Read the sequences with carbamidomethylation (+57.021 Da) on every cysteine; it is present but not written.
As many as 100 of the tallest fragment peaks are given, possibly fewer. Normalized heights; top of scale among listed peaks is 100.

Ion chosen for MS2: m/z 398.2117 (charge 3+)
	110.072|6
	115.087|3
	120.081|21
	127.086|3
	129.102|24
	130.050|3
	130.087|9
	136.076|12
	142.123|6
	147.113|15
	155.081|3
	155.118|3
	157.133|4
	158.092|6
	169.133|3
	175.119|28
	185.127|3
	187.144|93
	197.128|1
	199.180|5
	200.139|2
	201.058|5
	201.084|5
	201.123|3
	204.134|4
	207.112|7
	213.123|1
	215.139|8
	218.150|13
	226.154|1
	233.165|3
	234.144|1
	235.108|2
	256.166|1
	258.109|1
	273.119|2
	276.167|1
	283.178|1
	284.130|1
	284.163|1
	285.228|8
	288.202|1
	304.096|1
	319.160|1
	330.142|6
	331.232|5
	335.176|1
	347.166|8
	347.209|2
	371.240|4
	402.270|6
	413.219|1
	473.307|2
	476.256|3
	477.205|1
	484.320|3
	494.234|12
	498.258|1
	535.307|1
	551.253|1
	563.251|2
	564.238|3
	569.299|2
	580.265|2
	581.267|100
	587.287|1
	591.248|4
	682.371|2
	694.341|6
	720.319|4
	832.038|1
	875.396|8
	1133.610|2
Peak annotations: 120.081 = immonium F, 129.102 = y1-H2O, 130.087 = y1-NH3, 147.113 = y1, 200.139 = y2-H2O, 201.123 = y2-NH3, 218.150 = y2, 276.167 = b2, 331.232 = y3, 347.209 = b3, 402.270 = y4, 473.307 = y5, 476.256 = b4, 587.287 = b5-H2O, 720.319 = b6
Candidate sequences:
- KFAEEDAAIAK (prob. 99%)
Modifications: none
Molecular formula: C53H85N13O18
Mass error: -0.2 ppm
Explained intensity: 21%
Bond coverage: 8 of 10
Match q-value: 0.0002
Protein match: dihydropyrimidinase (LOC102654653, A0A7M7GTS1)
Measured neutral mass: 1191.613 Da

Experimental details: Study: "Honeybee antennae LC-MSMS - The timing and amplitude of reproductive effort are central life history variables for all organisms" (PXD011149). This one is from Apis mellifera. Enzyme used for proteolysis: trypsin. Note that the instrument was Q Exactive.